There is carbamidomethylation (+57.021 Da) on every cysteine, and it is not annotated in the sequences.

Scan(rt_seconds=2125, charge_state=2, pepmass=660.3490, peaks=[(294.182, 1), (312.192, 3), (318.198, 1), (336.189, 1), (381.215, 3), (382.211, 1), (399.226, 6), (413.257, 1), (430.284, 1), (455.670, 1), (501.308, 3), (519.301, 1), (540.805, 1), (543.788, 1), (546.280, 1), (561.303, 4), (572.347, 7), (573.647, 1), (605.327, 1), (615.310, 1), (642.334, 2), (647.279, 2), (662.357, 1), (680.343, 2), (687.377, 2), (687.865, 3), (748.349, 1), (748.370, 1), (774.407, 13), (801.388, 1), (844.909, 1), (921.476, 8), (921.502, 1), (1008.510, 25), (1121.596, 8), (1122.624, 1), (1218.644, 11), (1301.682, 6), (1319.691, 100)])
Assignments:
mz,ion
430.284,y4
501.308,y5
572.347,y6
687.377,y7
774.407,y8
921.476,y9
1008.510,y10
1121.596,y11
561.303,y11++
1218.644,y12
312.192,b3
399.226,b4
748.349,b7
413.257,y4-NH3
294.182,b3-H2O
381.215,b4-H2O
615.310,b6-H2O
801.388,b8-H2O
1319.691,p
First choice: TPLSFSDAALAAR [high]
Modifications: none; Formula: C58H94N16O19; Calculated monoisotopic mass: 1318.6881 Da; Precursor mass error: -3.5 ppm; Matched intensity: 86%; Bonds covered: 9 of 12; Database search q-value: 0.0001; Protein's organism: Caulobacter vibrioides; Measured neutral mass: 1318.683 Da

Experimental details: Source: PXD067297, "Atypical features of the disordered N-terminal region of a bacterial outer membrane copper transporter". Sample species: Caulobacter vibrioides NA1000. Experimental condition: strain: NA1000; medium: PYE. Enzyme: trypsin. MS instrument: timsTOF Pro.